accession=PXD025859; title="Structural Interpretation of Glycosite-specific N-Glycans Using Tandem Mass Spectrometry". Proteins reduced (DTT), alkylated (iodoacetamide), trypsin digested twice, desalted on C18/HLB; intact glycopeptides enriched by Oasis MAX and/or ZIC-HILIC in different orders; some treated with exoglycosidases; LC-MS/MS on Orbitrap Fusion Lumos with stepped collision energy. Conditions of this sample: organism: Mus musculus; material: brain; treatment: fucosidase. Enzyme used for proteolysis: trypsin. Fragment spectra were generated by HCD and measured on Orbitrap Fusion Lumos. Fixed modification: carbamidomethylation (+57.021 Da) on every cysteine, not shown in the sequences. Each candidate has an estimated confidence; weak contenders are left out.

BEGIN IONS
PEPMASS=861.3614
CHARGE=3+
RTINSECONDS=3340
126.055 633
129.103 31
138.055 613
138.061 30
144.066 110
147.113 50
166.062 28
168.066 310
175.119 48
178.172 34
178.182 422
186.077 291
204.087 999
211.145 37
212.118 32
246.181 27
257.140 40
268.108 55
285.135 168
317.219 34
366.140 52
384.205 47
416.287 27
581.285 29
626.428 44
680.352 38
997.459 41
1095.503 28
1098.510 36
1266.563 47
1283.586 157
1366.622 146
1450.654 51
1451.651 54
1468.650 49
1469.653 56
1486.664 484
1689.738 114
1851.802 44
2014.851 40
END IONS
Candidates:
#1 N[Glycan:HexNAc4Hex3]ATGMEVGWYR 90%
Modified residues: an N-glycan of composition HexNAc4Hex3 on N1
Backbone bonds with an ion: 5 of 10
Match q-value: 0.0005
Measured neutral mass: 2581.062 Da
Assigned peaks: 175.119 = y1, 581.285 = y4, 680.352 = y5, 997.459 = y8, 1098.510 = y9, 138.055 = oxonium HexNAc fragment, 144.066 = oxonium HexNAc fragment, 168.066 = oxonium HexNAc-2H2O, 186.077 = oxonium HexNAc-H2O, 204.087 = oxonium HexNAc, 366.140 = oxonium HexHexNAc, 1283.586 = Y0, 1486.664 = Y1, 1689.738 = Y2, 1851.802 = Y3